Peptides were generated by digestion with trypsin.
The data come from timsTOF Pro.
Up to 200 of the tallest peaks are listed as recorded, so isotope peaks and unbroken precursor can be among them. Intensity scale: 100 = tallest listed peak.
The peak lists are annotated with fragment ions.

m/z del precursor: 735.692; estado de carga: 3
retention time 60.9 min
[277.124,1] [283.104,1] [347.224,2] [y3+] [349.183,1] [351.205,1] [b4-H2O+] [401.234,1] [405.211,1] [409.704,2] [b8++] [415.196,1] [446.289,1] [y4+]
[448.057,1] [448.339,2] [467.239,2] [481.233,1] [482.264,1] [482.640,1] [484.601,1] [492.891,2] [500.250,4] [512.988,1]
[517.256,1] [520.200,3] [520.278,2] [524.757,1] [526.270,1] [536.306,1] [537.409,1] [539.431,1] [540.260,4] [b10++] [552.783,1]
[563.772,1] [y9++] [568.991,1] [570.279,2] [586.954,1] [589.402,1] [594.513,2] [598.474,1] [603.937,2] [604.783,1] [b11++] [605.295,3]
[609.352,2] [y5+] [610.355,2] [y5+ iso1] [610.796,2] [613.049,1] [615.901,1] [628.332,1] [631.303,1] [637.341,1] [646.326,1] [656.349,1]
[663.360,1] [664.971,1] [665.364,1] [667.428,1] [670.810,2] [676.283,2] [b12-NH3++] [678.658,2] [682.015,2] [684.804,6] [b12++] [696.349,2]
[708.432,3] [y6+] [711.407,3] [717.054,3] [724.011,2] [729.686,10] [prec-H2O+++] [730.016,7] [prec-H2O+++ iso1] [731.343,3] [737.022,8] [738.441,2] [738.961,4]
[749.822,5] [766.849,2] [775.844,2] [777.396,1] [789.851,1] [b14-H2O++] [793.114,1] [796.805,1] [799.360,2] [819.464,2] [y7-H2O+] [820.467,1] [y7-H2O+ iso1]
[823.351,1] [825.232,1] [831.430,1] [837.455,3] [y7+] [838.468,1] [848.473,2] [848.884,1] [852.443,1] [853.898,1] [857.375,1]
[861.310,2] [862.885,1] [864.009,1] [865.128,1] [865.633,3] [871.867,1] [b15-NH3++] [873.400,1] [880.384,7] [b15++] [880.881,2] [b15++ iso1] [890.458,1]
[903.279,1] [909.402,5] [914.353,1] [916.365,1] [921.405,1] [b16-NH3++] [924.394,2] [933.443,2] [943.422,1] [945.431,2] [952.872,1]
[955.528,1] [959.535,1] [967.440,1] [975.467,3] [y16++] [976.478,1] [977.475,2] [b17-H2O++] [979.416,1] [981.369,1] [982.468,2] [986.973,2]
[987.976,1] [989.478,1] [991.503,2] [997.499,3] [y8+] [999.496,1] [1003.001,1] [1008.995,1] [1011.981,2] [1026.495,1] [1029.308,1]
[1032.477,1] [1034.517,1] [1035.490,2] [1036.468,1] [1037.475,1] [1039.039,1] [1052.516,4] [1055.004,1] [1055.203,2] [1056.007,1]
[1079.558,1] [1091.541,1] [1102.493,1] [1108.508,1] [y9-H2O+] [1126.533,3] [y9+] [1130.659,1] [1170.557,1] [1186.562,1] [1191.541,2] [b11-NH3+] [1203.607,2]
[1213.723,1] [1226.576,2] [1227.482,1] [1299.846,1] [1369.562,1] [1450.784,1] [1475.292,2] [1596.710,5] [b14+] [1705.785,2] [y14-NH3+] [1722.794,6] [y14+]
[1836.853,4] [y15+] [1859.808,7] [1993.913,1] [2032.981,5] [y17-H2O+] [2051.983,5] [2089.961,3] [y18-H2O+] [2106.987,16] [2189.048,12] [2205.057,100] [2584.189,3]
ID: PGTINPHTNFEC[Carbamidomethyl]EVYVLSK
Est. probability: 99%
Elemental formula: C98H149N25O31S; Bonds covered: 11 of 18; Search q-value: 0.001; Order not shown by the fragments: P1-T3, P6-T8, N9-F10, L17-K19